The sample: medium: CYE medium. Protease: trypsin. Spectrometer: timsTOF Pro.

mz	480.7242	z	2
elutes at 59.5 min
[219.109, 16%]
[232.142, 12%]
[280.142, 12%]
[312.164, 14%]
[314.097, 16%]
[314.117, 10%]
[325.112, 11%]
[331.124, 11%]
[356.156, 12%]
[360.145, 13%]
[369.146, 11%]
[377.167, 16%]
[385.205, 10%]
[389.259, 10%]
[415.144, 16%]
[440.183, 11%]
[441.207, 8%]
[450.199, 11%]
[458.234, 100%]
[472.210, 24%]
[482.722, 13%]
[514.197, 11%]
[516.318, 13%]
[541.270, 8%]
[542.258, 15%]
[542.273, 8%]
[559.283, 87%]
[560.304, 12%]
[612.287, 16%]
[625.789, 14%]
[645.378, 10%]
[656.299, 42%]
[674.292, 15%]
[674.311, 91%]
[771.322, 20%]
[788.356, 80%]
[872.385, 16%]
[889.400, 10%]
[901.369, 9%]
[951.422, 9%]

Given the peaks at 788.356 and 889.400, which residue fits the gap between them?
The two peaks differ by 101.044; this matches threonine (T), residue mass 101.048.

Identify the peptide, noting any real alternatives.
#1 ATNDTPEGR - 99%

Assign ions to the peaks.
y2 (232.142) | y5++ (280.142) | internal-TND (331.124) | y4-NH3 (441.207) | y4 (458.234) | precursor-NH3++ (472.210) | y5-H2O (541.270) | y5-NH3 (542.258) | y5 (559.283) | y6-H2O (656.299) | y6 (674.311) | y7-NH3 (771.322) | y7 (788.356) | y8-NH3 (872.385) | y8 (889.400)

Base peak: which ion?
The ion at m/z 458.234 is y4, corresponding to the last 4 residues (PEGR), charge 1+.

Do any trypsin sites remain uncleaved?
None.

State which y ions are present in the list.
y2, y4, y5, y6, y7 and y8.